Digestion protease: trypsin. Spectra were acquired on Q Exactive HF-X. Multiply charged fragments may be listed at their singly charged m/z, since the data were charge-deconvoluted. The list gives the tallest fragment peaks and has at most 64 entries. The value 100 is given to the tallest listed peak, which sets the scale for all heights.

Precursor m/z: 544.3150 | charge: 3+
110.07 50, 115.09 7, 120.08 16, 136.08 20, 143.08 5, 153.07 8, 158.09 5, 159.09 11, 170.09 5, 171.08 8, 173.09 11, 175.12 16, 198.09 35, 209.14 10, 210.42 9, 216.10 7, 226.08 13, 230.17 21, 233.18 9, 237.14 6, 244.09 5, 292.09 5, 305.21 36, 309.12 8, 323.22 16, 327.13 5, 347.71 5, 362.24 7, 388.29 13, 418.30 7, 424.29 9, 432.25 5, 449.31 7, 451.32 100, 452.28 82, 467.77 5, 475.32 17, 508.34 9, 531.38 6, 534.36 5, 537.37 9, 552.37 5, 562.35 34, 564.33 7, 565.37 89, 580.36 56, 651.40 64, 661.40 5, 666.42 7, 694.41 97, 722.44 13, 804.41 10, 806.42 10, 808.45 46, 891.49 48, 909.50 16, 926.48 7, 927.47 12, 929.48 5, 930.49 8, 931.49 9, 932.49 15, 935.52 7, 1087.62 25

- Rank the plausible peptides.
  [TMTpro]-FIENTAAEK[TMTpro]
Confidence in the match: secure, 99%
Runners-up: none in contention

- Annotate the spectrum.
  y1: 451.32
y2: 580.36
y3: 651.40
y4: 722.44
b1: 452.28
b2: 565.37
b3: 694.41
b4: 808.45
b5: 909.50
y2-H2O: 562.35
b5-H2O: 891.49
a1: 424.29
a2: 537.37
a3: 666.42
int. AA-CO: 115.09
int. AA: 143.08
int. TA: 173.09
int. NT-H2O: 198.09
int. NT: 216.10
int. EN-H2O: 226.08
int. EN: 244.09
F immonium: 120.08
tag ion: 305.21

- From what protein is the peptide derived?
  N-acyl-aliphatic-L-amino acid amidohydrolase (ACY1, A0A9F2NBI0), residues 217 to 225.